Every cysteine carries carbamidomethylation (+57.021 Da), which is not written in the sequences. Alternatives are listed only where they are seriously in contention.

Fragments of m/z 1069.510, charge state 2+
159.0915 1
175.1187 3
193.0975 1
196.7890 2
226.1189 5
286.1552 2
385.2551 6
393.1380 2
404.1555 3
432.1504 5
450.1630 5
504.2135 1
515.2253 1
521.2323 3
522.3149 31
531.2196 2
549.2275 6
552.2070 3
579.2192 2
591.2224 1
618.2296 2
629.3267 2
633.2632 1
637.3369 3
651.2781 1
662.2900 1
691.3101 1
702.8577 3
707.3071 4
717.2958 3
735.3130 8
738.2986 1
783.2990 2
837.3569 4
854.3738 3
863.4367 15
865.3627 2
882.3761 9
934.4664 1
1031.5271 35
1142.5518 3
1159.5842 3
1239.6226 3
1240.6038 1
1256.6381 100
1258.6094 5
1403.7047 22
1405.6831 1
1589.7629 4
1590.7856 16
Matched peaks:
- y1 +R, 175.12
- y3 +PL, 385.26
- y4 +H, 522.31
- y5 +D, 637.34
- y7 +PE, 863.44
- y8 +A, 934.47
- y9 +P, 1031.53
- y10 +Q, 1159.58
- y11 +P, 1256.64
- y12 +F, 1403.70
- b5, 450.16
- b6 +V, 549.23
- b7 +W, 735.31
- b8 +F, 882.38
- y10-NH3, 1142.55
- y11-NH3, 1239.62
- b5-H2O, 432.15
- b6-H2O, 531.22
- b7-H2O, 717.30
- a2, 193.10
- a6, 521.23
- internal PQ, 226.12
- internal VW, 286.16
- internal YGGD, 393.14
- imm W, 159.09
Possible sequences:
* GYGGDVWFPQPAPEDHPLR, probability 99%
PTMs: none
Calculated mass: 2137.0017 Da
Bond coverage: 12 of 18
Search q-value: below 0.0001
From protein: Formate dehydrogenase (SMACR_02657, A0A8S9A2M9)
Observed mass: 2137.005 Da

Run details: Source organism: Sordaria macrospora. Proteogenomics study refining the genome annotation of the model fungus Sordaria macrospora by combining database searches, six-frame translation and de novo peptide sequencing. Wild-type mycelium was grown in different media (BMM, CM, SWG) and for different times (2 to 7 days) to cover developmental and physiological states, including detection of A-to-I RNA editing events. The sample: strain: R19027 (wild type); genotype: wild type; genome: PRJNA391581; material: mycelium; time: 7 days; medium: BMM liquid medium; method: trypsin digestion, pH 8. Digestion of the proteins employed trypsin.